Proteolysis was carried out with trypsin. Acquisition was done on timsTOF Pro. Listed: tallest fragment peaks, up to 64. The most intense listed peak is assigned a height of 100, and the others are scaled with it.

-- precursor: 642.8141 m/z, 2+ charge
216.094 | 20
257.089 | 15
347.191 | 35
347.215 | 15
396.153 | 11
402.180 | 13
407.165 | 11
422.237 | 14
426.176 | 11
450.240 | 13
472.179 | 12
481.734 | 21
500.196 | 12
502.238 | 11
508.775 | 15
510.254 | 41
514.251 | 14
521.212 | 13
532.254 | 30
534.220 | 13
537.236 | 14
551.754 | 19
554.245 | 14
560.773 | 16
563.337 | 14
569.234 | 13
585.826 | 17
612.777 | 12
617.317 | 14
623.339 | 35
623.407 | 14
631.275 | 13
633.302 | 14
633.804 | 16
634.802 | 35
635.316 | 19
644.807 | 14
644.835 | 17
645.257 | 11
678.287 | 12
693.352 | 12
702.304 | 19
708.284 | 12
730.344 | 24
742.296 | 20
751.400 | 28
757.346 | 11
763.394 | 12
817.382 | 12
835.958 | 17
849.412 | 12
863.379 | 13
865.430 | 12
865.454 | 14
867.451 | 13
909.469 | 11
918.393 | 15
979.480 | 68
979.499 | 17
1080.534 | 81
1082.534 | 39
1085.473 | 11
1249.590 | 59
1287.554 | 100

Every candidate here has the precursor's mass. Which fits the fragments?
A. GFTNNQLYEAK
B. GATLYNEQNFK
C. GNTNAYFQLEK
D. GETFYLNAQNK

A fits best.

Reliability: secure
Ion assignments:
ion	m/z
y3	347.191
y4	510.254
y5	623.339
y6	751.400
y7	865.430
y8	979.480
y9	1080.534
y8-NH3(2+)	481.734
y9-NH3(2+)	532.254
b4-H2O	402.180
b6-NH3	645.257
prec-H2O(2+)	633.804